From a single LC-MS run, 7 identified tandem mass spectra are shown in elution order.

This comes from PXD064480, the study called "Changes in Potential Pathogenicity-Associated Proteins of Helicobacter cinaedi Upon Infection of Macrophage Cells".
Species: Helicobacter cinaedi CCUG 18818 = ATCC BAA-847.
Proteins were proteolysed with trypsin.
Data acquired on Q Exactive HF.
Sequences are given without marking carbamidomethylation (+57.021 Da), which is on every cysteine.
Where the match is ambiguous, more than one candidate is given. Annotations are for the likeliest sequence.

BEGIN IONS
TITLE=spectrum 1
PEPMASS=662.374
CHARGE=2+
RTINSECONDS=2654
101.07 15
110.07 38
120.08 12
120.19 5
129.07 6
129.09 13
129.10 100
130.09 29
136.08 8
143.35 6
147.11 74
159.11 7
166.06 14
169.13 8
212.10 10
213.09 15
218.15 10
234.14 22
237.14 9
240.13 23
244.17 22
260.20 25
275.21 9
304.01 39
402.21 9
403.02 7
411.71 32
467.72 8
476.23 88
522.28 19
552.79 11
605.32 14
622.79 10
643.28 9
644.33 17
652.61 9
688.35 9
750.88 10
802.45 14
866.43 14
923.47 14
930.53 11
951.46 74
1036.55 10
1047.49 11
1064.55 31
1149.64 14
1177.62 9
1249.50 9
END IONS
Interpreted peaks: 110.07 [H immonium] | 129.10 [y1-H2O] | 130.09 [y1-NH3] | 147.11 [y1] | 260.20 [y2] | 411.71 [b7++] | 467.72 [b8-NH3++] | 476.23 [b8++] | 522.28 [b4] | 923.47 [a8] | 951.46 [b8] | 1036.55 [a9] | 1064.55 [b9] | 1149.64 [a10] | 1177.62 [b10]
Candidate peptides:
1. RIHDSVNEIIK (prob. 0.99)
PTMs: none
Monoisotopic mass: 1322.7306 Da

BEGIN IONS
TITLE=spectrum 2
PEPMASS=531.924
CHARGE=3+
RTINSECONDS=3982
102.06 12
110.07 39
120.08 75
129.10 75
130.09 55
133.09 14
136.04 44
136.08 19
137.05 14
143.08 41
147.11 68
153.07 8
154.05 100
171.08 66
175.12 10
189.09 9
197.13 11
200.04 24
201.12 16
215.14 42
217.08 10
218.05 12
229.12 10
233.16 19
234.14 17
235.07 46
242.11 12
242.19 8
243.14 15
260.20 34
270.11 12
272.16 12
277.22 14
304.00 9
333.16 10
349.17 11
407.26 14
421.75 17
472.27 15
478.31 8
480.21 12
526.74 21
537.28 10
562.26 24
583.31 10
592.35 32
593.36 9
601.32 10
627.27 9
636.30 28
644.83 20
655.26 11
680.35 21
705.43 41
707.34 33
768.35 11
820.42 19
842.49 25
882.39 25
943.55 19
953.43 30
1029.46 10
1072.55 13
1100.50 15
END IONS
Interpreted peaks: 102.06 [E immonium] | 110.07 [H immonium] | 120.08 [F immonium] | 129.10 [y1-H2O] | 130.09 [y1-NH3] | 147.11 [y1] | 171.08 [b2-CH4SO] | 235.07 [b2] | 242.11 [b3-CH4SO] | 242.19 [y2-H2O] | 260.20 [y2] | 333.16 [internal NAF] | 407.26 [y3] | 421.75 [y7++] | 472.27 [y8++] | 478.31 [y4] | 592.35 [y5] | 601.32 [y10++] | 644.83 [y11++] | 680.35 [y12++] | 705.43 [y6] | 842.49 [y7] | 943.55 [y8]
Candidate peptides:
1. SM(+15.99)ASEETHLNAFLK (prob. 0.99)
PTMs: oxidation on M2
Monoisotopic mass: 1592.7505 Da

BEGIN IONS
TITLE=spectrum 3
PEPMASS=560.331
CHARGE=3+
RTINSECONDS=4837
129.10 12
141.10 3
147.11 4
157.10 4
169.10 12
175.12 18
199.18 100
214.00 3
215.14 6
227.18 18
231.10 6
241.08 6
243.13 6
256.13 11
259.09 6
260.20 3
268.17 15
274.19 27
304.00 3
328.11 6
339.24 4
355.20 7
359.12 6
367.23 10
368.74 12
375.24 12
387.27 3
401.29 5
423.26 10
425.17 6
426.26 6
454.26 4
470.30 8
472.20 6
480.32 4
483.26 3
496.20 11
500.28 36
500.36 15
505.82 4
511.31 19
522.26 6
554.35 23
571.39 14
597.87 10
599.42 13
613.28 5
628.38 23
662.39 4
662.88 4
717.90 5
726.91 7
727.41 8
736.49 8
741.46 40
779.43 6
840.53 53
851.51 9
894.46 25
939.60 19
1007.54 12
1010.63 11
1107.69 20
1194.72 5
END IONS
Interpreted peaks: 141.10 [internal PA-CO] | 169.10 [internal PA] | 175.12 [y1] | 199.18 [a2] | 215.14 [internal IE-CO] | 227.18 [b2] | 231.10 [internal EE-CO] | 241.08 [internal EE-H2O] | 243.13 [internal IE] | 256.13 [internal SPA] | 259.09 [internal EE] | 268.17 [internal PAV] | 274.19 [y2] | 339.24 [internal LKP] | 355.20 [internal KPE] | 367.23 [internal PAVV] | 454.26 [internal KPEV] | 470.30 [y8++] | 480.32 [internal PAVVL] | 483.26 [y4-NH3] | 500.28 [y4] | 505.82 [y9++] | 554.35 [y10++] | 597.87 [y11++] | 628.38 [y5] | 662.39 [y12++] | 717.90 [y13-H2O++] | 726.91 [y13++] | 727.41 [y13++ 13C] | 741.46 [y6] | 840.53 [y7] | 939.60 [y8] | 1010.63 [y9] | 1107.69 [y10] | 1194.72 [y11]
Candidate peptides:
1. LIEESPAVVLKPEVR (prob. 0.99)
PTMs: none
Monoisotopic mass: 1677.9665 Da
Likely also present: VGLDHVLLVR/2 at m/z 560.85, with 157.10 [b2] | 387.27 [y3] | 500.36 [y4] | 522.26 [b5] | 599.42 [y5] | 736.49 [y6] | 851.51 [y7]

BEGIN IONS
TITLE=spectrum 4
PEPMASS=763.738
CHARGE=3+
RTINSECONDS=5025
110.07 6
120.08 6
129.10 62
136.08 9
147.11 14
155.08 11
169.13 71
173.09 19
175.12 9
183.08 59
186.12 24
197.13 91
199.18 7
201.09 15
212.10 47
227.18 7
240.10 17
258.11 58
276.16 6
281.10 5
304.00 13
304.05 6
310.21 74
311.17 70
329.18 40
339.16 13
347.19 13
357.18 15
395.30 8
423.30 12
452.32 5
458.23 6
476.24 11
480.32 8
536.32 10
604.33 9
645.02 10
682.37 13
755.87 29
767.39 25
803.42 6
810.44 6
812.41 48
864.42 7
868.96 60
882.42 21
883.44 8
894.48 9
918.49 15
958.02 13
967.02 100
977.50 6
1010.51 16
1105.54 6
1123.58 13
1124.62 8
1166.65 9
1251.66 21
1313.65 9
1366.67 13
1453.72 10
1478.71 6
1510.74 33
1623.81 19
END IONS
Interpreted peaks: 129.10 [y1-H2O] | 136.08 [Y immonium] | 147.11 [y1] | 169.13 [internal VP-CO] | 173.09 [a2] | 183.08 [b2-H2O] | 197.13 [internal VP] | 199.18 [internal IL-CO] | 201.09 [b2] | 227.18 [internal IL] | 240.10 [b3-H2O] | 258.11 [b3] | 276.16 [y2] | 310.21 [internal PVI] | 329.18 [y3-H2O] | 339.16 [b4-H2O] | 347.19 [y3] | 357.18 [b4] | 423.30 [internal PVIL] | 458.23 [y4-H2O] | 476.24 [y4] | 480.32 [internal PVILG] | 604.33 [y5] | 755.87 [y14++] | 767.39 [y6] | 803.42 [y15-H2O++] | 812.41 [y15++] | 864.42 [y7-H2O] | 868.96 [y16++] | 882.42 [y7] | 918.49 [y17++] | 958.02 [y18-H2O++] | 967.02 [y18++] | 1010.51 [y8] | 1251.66 [y11] | 1366.67 [y12] | 1453.72 [y13] | 1510.74 [y14] | 1623.81 [y15]
Candidate peptides:
1. EAGVPVILGSDGALKDYKEAEK (prob. 0.99)
PTMs: none
Monoisotopic mass: 2288.1900 Da

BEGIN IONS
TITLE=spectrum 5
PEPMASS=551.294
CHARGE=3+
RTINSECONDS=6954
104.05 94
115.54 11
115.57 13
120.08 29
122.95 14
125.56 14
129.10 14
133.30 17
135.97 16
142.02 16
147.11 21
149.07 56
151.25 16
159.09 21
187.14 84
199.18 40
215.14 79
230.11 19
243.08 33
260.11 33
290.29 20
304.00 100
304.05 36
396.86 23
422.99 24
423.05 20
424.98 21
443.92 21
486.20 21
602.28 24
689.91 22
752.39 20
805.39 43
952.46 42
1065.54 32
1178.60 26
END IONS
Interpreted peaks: 104.05 [M immonium] | 120.08 [F immonium] | 147.11 [y1] | 159.09 [W immonium] | 243.08 [b2-NH3] | 260.11 [b2] | 752.39 [y12-NH3++] | 805.39 [y6] | 952.46 [y7] | 1065.54 [y8]
Candidate peptides:
1. MQTLLIFSHTFWK (prob. 0.90)
PTMs: none
Monoisotopic mass: 1650.8592 Da

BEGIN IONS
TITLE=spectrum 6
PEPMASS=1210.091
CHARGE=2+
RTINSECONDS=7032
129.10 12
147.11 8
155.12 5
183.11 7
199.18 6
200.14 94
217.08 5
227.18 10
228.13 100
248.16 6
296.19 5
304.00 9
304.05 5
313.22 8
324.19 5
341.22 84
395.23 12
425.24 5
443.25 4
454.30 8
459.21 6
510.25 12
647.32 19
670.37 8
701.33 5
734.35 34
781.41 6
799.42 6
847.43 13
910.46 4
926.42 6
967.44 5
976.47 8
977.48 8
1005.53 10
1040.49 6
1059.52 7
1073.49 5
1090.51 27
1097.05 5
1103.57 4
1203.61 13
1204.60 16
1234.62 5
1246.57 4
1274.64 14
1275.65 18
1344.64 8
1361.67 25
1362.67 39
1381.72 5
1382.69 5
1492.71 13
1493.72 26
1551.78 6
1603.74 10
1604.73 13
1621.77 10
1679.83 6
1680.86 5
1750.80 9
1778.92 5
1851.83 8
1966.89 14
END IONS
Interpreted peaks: 129.10 [y1-H2O] | 147.11 [y1] | 199.18 [internal IL-CO] | 200.14 [a2] | 217.08 [internal DT] | 227.18 [internal IL] | 228.13 [b2] | 248.16 [y2] | 313.22 [a3] | 324.19 [b3-NH3] | 341.22 [b3] | 395.23 [y3] | 443.25 [internal LLDT] | 454.30 [b4] | 459.21 [internal LDTE] | 510.25 [y4] | 647.32 [y5] | 670.37 [b6] | 734.35 [y6] | 781.41 [b7-H2O] | 799.42 [b7] | 847.43 [y7] | 910.46 [b8-NH3] | 976.47 [y8] | 977.48 [y8 13C] | 1073.49 [y9-NH3] | 1090.51 [y9] | 1203.61 [y10] | 1204.60 [y10 13C] | 1274.64 [y11] | 1275.65 [y11 13C] | 1344.64 [y12-NH3] | 1361.67 [y12] | 1362.67 [y12 13C] | 1492.71 [y13] | 1603.74 [y14-NH3] | 1604.73 [y14-NH3 13C]
Candidate peptides:
1. NILLDTEQMSAINELSHDFTK (prob. 0.99)
PTMs: none
Monoisotopic mass: 2418.1737 Da

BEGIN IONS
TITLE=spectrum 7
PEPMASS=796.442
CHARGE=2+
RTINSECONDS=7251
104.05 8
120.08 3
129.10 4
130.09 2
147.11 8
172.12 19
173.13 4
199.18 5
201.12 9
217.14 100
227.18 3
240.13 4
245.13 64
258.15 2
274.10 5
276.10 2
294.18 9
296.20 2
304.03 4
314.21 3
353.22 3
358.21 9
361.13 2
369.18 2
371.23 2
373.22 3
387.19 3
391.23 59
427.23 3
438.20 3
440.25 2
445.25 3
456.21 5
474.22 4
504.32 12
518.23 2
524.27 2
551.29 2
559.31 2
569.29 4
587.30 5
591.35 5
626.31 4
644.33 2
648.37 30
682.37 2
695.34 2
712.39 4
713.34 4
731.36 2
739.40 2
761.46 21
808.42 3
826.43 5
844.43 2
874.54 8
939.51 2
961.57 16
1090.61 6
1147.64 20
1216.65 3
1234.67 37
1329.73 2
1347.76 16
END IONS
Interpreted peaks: 104.05 [M immonium] | 120.08 [F immonium] | 129.10 [y1-H2O] | 130.09 [y1-NH3] | 147.11 [y1] | 173.13 [internal LS-CO] | 199.18 [internal LL-CO] | 201.12 [internal LS] | 217.14 [a2] | 227.18 [internal LL] | 240.13 [internal LSG-H2O] | 245.13 [b2] | 258.15 [internal LSG] | 274.10 [internal SGE] | 294.18 [y2] | 296.20 [internal LLS-H2O] | 314.21 [internal LLS] | 358.21 [b3] | 361.13 [internal SGES] | 371.23 [internal LLSG] | 373.22 [y3-H2O] | 387.19 [internal LSGE] | 391.23 [y3] | 427.23 [b4-H2O] | 445.25 [b4] | 504.32 [y4] | 591.35 [y5] | 648.37 [y6] | 761.46 [y7] | 874.54 [y8] | 961.57 [y9] | 1090.61 [y10] | 1147.64 [y11] | 1216.65 [y12-H2O] | 1234.67 [y12] | 1329.73 [y13-H2O] | 1347.76 [y13]
Candidate peptides:
1. MLLSGESLLGSLPFK (prob. 0.99)
PTMs: none
Monoisotopic mass: 1590.8691 Da